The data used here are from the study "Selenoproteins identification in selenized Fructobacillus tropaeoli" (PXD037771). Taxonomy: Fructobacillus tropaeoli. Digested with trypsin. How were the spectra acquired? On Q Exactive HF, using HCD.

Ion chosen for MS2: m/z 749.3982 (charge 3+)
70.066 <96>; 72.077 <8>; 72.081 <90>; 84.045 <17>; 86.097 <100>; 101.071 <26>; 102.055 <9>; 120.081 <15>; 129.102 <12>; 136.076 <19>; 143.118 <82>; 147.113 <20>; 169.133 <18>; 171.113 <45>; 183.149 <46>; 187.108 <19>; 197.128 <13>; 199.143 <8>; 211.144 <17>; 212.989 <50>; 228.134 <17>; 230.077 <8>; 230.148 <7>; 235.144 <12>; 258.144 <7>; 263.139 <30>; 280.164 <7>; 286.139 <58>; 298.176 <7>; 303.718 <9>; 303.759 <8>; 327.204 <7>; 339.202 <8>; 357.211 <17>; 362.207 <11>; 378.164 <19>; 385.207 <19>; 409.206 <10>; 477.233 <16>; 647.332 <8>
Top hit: GIDVYVVQPISEPVNDNFIK
Estimated confidence: 90%
PTMs: none | Error: +4.3 ppm | Explained intensity: 89% | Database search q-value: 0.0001 | Order not fixed by the main ion series: G1-I2, Y5-V6, V7-I19
Assignments:
- 86.097: Imm-L/I
- 70.066: Imm-P
- 72.081: Imm-V
- 143.118: a2
- 286.139: b3
- 183.149: int(PI-CO)
- 171.113: b2
- 263.139: int(VY)
- 101.071: Imm-Q
- 147.113: y1
- 385.207: b4
- 136.076: Imm-Y
- 378.164: int(DVY)
- 169.133: int(PV-CO)
- 228.134: int(VQ)
- 357.211: a4
- 211.144: int(PI)
- 84.045: Imm-E-H2O
- 477.233: int(DVYV)
- 120.081: Imm-F
- 197.128: int(PV)
- 129.102: y1-H2O
- 235.144: int(VY-CO)
- 362.207: int(VYV)
- 102.055: Imm-E
- 339.202: int(QPI)
- 230.077: int(ND)
- 199.143: int(VV)
- 647.332: b6
- 327.204: int(VVQ)
- 280.164: int(PIS-H2O)
- 258.144: a3
- 298.176: int(PIS)